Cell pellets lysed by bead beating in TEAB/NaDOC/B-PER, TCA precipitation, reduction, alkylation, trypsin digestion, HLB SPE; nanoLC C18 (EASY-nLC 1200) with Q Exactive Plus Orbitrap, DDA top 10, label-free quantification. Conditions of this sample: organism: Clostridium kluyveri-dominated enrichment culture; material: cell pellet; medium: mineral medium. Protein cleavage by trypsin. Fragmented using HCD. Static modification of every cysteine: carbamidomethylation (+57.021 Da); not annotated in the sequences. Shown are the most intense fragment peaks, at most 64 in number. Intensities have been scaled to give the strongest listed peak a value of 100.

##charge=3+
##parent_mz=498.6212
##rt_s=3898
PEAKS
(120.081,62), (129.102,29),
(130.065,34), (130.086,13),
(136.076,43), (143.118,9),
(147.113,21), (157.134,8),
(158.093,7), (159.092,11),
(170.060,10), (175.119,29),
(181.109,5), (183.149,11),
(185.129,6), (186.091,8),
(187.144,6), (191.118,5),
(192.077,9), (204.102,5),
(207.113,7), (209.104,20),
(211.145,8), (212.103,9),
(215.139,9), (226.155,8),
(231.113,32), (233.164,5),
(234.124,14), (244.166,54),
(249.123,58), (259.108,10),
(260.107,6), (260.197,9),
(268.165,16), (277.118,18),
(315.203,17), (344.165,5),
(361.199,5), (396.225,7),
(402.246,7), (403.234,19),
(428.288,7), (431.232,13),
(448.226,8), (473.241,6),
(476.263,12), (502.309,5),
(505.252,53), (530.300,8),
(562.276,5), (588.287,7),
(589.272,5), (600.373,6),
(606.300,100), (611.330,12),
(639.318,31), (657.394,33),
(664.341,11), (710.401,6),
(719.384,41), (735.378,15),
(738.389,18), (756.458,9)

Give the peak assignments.
244.166 [y2], 136.076 [imm. Y], 657.394 [y7], 129.102 [y1-H2O], 147.113 [y1], 209.104 [b2], 738.389 [b7], 315.203 [y3], 268.165 [int(PLG)], 431.232 [int(PLGY)], 130.086 [y1-NH3], 476.263 [b5], 756.458 [y8], 226.155 [y2-H2O], 530.300 [int(PLGYV)], 428.288 [y4], 710.401 [a7], 600.373 [y6], 181.109 [a2]

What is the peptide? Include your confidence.
AHPLGYVVGTALAPK
Confidence: very high, 99%

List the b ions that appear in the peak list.
b2, b5 and b7.

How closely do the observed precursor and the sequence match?
Theoretical m/z 498.6207; mass error +1.1 ppm.

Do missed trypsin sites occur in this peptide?
No, none.

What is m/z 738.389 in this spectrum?
Ion: b7. m/z: 738.389. Corresponds to the first 7 residues (AHPLGYV), charge 1+.